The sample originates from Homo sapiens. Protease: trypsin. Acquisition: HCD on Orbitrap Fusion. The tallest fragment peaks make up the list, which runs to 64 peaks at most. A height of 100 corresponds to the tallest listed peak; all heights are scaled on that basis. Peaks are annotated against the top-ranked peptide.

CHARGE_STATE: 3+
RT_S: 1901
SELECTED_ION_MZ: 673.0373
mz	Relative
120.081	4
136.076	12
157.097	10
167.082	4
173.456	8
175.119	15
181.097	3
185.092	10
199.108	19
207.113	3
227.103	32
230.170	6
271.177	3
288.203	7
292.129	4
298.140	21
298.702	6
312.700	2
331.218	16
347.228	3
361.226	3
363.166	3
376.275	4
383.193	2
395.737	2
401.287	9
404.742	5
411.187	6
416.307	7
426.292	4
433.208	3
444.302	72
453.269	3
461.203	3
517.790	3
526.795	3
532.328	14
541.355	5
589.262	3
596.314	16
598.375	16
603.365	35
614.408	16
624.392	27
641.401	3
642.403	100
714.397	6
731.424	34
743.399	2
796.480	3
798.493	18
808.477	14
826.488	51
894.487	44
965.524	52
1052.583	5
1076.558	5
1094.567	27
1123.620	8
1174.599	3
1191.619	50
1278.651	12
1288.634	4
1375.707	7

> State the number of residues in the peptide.
Its length is 16 residues.

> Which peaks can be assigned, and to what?
175.119 [y1 +R], 288.203 [y2 +L], 401.287 [y3 +L], 532.328 [y4 +M], 603.365 [y5 +A], 731.424 [y6 +Q], 894.487 [y7 +Y], 965.524 [y8 +A], 1094.567 [y9 +E], 1191.619 [y10 +P], 596.314 [y10++], 1278.651 [y11 +S], 1375.707 [y12 +P], 331.218 [b1 +(tmt)-T], 444.302 [b2 +L], 541.355 [b3 +P], 642.403 [b4 +T], 826.488 [b6 +PS], 1052.583 [b8 +PE], 1123.620 [b9 +A], 271.177 [y2-NH3], 714.397 [y6-NH3], 1076.558 [y9-H2O], 1174.599 [y10-NH3], 426.292 [b2-H2O], 624.392 [b4-H2O], 808.477 [b6-H2O], 416.307 [a2], 614.408 [a4], 798.493 [a6], 157.097 [internal PS-CO], 167.082 [internal PS-H2O], 181.097 [internal PT-H2O], 185.092 [internal PS], 199.108 [internal PT], 227.103 [internal PE], 292.129 [internal YQ], 298.140 [internal PEA], 363.166 [internal AYQ], 383.193 [internal PTPS], 411.187 [internal PSPE], 461.203 [internal PEAY], 589.262 [internal PEAYQ], 136.076 [immonium Y], 230.170 [cleaved tag]

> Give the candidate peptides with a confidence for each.
(tmt)-TLPTPSPEAYQAMLLR [99%]

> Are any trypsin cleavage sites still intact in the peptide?
It has none.